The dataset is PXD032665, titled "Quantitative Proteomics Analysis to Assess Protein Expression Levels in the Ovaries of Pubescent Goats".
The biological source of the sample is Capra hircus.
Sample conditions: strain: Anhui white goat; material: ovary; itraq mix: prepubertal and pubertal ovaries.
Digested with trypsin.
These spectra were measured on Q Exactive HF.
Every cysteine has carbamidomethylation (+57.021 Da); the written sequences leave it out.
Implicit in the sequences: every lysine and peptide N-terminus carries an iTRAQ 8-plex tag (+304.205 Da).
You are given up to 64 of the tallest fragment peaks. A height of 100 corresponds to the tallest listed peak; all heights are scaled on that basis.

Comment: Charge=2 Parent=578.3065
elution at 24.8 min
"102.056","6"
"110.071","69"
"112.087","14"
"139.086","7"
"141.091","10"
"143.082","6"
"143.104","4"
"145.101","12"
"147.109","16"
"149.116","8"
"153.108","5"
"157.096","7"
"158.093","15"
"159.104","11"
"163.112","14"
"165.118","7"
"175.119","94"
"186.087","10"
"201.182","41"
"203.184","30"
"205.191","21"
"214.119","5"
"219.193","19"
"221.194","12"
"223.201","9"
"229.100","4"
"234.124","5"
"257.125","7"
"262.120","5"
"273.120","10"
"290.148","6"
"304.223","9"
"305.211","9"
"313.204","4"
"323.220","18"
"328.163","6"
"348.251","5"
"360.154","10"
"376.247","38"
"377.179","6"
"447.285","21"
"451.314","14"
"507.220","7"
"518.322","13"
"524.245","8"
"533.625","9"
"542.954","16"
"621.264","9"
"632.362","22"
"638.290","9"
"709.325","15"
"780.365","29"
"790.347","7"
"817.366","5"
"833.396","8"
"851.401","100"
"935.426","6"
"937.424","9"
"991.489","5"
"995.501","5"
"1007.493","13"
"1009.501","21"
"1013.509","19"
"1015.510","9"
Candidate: AAANFSDR
Confidence: 99%
Mods: only the fixed ones
Calculated mass: 1154.5987 Da
Cleavages seen: 7 of 7
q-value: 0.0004
Source protein: CCR4-NOT transcription complex subunit 1 (CNOT1, A0A452E3Z9)
Residues: 1182-1189
Taxon: Capra hircus
Precursor neutral mass: 1154.598 Da
Marked peaks: 175.119 y1; 376.247 b1; 780.365 y7; 632.362 b4; 447.285 b2; 158.093 y1-NH3; 709.325 y6; 112.087 R-NH3 immonium; 518.322 b3; 360.154 y3-NH3; 273.120 y2-NH3; 638.290 y5; 305.211 tag ion; 621.264 y5-NH3; 524.245 y4; 507.220 y4-NH3; 257.125 AAN internal; 377.179 y3; 290.148 y2; 348.251 a1